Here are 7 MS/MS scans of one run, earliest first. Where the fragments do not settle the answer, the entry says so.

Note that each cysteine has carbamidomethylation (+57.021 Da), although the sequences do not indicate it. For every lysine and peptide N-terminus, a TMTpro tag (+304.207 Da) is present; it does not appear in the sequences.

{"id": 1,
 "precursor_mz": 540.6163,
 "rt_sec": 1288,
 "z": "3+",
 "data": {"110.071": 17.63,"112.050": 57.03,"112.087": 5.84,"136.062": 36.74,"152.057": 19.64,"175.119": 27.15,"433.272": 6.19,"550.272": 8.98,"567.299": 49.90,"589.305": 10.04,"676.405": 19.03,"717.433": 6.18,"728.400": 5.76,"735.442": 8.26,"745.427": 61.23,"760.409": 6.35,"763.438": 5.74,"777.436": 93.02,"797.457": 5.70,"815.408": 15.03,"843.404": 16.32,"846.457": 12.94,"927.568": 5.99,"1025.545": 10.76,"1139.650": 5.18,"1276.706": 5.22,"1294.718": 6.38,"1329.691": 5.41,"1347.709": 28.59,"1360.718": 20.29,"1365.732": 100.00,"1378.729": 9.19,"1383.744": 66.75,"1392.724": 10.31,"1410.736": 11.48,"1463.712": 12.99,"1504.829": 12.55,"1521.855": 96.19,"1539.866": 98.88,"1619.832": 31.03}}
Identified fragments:
- 110.07: Imm-H
- 112.09: Imm-R-17
- 175.12: y1
- 433.27: b1
- 550.27: y5-17
- 567.30: y5
- 676.41: b3
- 745.43: b4-98
- 760.41: y7-17
- 777.44: y7
- 815.41: a4
- 843.40: b4
- 846.46: y8-98
- 1139.65: b8-98
- 1276.71: b9-98
- 1619.83: p
Proposed peptides:
1) QSRS(ph)PLPSHAR (confidence 0.99)
PTMs: phosphorylation on S4; Precursor mass error: +0.3 ppm

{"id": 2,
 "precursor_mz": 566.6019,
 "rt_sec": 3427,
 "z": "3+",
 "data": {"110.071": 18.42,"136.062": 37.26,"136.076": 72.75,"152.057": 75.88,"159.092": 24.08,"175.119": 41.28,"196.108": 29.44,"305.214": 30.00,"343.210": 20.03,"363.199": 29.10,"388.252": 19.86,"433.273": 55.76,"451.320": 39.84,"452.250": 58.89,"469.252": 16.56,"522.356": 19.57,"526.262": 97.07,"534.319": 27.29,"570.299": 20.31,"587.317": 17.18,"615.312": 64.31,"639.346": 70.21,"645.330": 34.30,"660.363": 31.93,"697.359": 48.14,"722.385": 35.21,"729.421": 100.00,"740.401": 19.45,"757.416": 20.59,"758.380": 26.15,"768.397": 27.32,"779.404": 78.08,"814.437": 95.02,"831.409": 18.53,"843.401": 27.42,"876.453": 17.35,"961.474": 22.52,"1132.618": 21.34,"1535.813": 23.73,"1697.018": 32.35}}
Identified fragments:
- 136.08: Imm-Y
- 175.12: y1
- 305.21: intact tag
- 363.20: y3
- 433.27: b1
- 526.26: y4
- 534.32: b2
- 639.35: y5
- 660.36: b4-98
- 722.39: y6-64
- 757.42: b5-98
- 779.40: y7-64
- 814.44: b6-98
- 843.40: y7
- 876.45: y8-64
- 961.47: b7-98
Proposed peptides:
1) QTGS(ph)PGM(ox)IYSTR (confidence 0.99)
PTMs: phosphorylation on S4 and oxidation on M7; Precursor mass error: +1.3 ppm

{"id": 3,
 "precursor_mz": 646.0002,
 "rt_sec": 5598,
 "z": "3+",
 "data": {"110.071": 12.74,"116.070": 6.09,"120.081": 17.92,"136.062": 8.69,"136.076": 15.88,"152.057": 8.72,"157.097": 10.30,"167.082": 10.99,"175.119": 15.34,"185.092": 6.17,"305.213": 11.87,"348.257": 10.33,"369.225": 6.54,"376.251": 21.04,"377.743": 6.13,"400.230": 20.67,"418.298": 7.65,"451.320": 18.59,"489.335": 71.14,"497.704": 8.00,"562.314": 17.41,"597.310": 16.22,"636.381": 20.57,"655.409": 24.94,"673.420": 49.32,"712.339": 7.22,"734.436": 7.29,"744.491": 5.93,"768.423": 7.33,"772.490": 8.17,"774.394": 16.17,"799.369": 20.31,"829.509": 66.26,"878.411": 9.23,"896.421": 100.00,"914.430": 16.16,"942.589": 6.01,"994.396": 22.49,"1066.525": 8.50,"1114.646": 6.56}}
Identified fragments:
- 157.10: internal VG
- 167.08: internal PS-18
- 175.12: y1
- 185.09: internal PS
- 305.21: intact tag
- 348.26: a1
- 376.25: b1
- 400.23: y3
- 489.34: b2
- 497.70: y8^2
- 597.31: y5-98
- 655.41: b4-18
- 673.42: b4
- 712.34: y6-98
- 744.49: a5
- 772.49: b5
- 799.37: y7-98
- 829.51: b6
- 896.42: y8-98
- 942.59: b7
- 994.40: y8
- 1066.53: y10-98
Proposed peptides:
1) ALPSVGLPSDQS(ph)PQR (confidence 0.99)
PTMs: phosphorylation on S12; Precursor mass error: +0.0 ppm

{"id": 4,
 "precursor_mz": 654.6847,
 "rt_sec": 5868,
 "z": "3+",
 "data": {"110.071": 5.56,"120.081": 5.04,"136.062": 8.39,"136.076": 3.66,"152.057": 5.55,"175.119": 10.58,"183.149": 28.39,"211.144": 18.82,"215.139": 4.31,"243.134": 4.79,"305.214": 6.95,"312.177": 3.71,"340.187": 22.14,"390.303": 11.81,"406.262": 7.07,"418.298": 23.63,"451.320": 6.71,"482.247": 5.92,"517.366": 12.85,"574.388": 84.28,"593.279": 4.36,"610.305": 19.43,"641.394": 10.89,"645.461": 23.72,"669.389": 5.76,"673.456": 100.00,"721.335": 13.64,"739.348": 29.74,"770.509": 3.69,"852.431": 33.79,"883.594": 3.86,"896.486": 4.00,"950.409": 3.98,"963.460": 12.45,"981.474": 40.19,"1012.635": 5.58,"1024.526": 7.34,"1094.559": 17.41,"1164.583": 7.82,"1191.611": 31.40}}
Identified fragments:
- 110.07: Imm-H
- 175.12: y1
- 183.15: internal PL-28
- 211.14: internal PL
- 215.14: internal LE-28
- 243.13: internal LE
- 305.21: intact tag
- 312.18: y2
- 340.19: internal PLE
- 390.30: a1
- 418.30: b1
- 482.25: y4-98
- 517.37: b2
- 574.39: b3
- 610.31: y5-98
- 645.46: a4
- 673.46: b4
- 739.35: y6-98
- 770.51: b5
- 852.43: y7-98
- 883.59: b6
- 950.41: y7
- 981.47: y8-98
- 1012.64: b7
- 1094.56: y9-98
- 1191.61: y10-98
Proposed peptides:
1) IVGVPLELEQS(ph)THR (confidence 0.70)
2) IVGVPLELEQST(ph)HR (confidence 0.25)
Same sequence; the site is what is uncertain.

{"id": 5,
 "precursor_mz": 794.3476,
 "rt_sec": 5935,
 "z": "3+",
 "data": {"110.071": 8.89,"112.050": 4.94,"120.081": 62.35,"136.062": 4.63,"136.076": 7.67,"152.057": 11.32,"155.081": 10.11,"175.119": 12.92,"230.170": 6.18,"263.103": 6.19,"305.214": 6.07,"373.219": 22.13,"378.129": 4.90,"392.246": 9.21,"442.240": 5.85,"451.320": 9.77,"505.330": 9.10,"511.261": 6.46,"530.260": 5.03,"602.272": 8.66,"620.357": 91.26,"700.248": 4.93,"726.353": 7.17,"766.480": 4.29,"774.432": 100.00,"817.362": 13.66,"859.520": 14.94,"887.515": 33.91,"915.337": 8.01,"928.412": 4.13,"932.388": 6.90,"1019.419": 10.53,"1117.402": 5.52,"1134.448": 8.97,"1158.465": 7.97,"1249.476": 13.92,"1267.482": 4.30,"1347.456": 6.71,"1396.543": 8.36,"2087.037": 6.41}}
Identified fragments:
- 120.08: Imm-F
- 155.08: internal PG
- 175.12: y1
- 263.10: internal FD
- 305.21: intact tag
- 373.22: y3
- 378.13: internal FDD
- 392.25: b1
- 442.24: y4-98
- 505.33: b2
- 530.26: internal PGLFD
- 602.27: y5-98
- 620.36: b3
- 700.25: y5
- 774.43: b5
- 817.36: y7-98
- 859.52: a6
- 887.52: b6
- 915.34: y7
- 932.39: y8-98
- 1019.42: y9-98
- 1117.40: y9
- 1134.45: y10-98
- 1249.48: y11-98
- 1347.46: y11
- 1396.54: y12-98
Proposed peptides:
1) SLDPGLFDDSDSQCS(ph)PTR (confidence 0.99)
PTMs: phosphorylation on S15; Precursor mass error: -0.2 ppm

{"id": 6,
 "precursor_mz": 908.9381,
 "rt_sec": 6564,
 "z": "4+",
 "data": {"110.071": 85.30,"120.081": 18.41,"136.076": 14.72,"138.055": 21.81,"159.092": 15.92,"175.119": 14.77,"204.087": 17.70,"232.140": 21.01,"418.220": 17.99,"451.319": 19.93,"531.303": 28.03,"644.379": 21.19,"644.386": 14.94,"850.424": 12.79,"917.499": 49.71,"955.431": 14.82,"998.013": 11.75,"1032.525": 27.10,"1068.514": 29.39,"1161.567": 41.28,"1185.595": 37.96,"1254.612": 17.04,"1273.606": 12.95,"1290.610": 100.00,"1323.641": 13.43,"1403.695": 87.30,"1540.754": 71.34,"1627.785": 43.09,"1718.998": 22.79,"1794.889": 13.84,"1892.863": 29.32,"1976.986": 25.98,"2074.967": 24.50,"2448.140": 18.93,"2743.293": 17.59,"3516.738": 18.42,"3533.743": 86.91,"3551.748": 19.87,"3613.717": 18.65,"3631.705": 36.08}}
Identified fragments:
- 110.07: Imm-H
- 159.09: Imm-W
- 175.12: y1
- 232.14: y2
- 418.22: y3
- 531.30: y4
- 644.38: b3-98
- 644.39: y5
- 917.50: y7
- 955.43: b6-18
- 998.01: b18-98^2
- 1032.53: y8
- 1068.51: b7-18
- 1161.57: y9
- 1185.60: b8
- 1254.61: b9-18
- 1290.61: y10
- 1403.70: y11
- 1540.75: y12
- 1627.79: y13
- 1794.89: b16-98
- 1892.86: b16
- 2074.97: b18-18
- 2448.14: y22
Proposed peptides:
1) RNS(ph)GSSLVSSSSASSNLSHLEEDSWILWGR (confidence 0.60)
2) RNSGS(ph)SLVSSSSASSNLSHLEEDSWILWGR (confidence 0.30)
3) RNSGSS(ph)LVSSSSASSNLSHLEEDSWILWGR (confidence 0.05)
Same sequence; the site is what is uncertain.

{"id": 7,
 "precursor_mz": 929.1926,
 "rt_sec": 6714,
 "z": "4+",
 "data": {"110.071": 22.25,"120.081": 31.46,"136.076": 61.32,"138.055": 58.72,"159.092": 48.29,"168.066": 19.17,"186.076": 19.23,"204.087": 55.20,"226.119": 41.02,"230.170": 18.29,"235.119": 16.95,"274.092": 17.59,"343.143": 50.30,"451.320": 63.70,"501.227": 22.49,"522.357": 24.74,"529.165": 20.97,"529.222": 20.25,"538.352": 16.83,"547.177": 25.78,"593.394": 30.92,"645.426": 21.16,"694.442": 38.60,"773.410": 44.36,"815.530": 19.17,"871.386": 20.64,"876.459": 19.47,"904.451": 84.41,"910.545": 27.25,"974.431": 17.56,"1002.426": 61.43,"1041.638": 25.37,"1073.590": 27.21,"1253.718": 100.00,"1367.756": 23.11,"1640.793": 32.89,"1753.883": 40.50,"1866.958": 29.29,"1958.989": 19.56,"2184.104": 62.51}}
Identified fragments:
- 110.07: Imm-H
- 120.08: Imm-F
- 159.09: Imm-W
- 226.12: internal PQ
- 235.12: internal PH
- 343.14: internal PMN
- 451.32: y1
- 522.36: y2
- 529.22: internal PMNW
- 593.39: y3
- 694.44: y4
- 773.41: b6-98
- 871.39: b6
- 904.45: b7-98
- 910.55: y6-18
- 974.43: a7
- 1002.43: b7
- 1041.64: y7
- 1253.72: y9
- 1367.76: y10
- 1958.99: y14
- 2184.10: y16
Proposed peptides:
1) STS(ph)GPGMPMNWPQFEEWNPDLPHTAAK (confidence 0.60)
2) S(ph)TSGPGMPMNWPQFEEWNPDLPHTAAK (confidence 0.15)
3) ST(ph)SGPGMPMNWPQFEEWNPDLPHTAAK (confidence 0.15)
Same sequence; the site is what is uncertain.

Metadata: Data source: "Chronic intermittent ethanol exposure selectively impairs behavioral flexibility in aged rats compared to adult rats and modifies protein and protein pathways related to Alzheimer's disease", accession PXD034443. This sample is of Rattus norvegicus origin. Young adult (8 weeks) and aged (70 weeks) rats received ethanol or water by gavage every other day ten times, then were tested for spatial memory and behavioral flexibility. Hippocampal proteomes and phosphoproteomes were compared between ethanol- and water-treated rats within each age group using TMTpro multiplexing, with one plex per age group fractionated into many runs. Experimental condition: material: hippocampus; time: young adult (8 weeks old at start); extract: phosphopeptide enrichment; tmt mix: ethanol gavage and water gavage rats; fraction: 10. The sample was digested using trypsin. The instrument in this experiment was Q Exactive HF.